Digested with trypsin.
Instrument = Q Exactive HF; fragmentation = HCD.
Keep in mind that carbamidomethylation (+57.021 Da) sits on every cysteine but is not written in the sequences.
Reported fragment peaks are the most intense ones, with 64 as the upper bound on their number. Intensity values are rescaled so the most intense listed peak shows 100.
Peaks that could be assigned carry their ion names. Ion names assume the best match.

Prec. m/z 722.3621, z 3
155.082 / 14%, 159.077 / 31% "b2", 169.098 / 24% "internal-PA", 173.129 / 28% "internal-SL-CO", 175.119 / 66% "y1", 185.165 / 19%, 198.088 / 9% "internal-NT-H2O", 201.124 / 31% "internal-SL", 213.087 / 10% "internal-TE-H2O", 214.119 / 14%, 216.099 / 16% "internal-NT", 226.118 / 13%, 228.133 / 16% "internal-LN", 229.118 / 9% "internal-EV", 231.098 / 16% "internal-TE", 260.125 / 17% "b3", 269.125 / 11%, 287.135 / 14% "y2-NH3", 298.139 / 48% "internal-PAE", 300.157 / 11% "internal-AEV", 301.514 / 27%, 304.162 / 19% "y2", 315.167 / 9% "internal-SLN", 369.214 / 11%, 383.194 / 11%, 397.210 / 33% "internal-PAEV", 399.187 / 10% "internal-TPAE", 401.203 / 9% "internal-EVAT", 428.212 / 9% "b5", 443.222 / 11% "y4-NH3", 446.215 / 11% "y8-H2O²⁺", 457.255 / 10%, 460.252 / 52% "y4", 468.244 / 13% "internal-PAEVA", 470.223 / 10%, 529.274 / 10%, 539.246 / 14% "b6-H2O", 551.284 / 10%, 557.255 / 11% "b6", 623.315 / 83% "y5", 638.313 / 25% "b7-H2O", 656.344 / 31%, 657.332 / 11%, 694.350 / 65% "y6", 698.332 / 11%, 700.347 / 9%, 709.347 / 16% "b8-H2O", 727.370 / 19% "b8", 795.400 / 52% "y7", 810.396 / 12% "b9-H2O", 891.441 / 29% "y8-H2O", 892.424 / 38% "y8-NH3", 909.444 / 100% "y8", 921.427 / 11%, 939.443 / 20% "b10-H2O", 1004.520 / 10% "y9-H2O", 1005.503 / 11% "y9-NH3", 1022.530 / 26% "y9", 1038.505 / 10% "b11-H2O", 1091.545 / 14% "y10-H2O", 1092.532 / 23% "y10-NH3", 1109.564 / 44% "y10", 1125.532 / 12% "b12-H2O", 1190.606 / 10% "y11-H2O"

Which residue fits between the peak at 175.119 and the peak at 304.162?
The interval measures 129.043 and matches glutamate (E), residue mass 129.043.

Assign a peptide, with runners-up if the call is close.
TGTPAEVATEVSLNTAYGVER (99%)

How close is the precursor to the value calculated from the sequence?
theoretical_mz=722.3622; error=-0.1 ppm.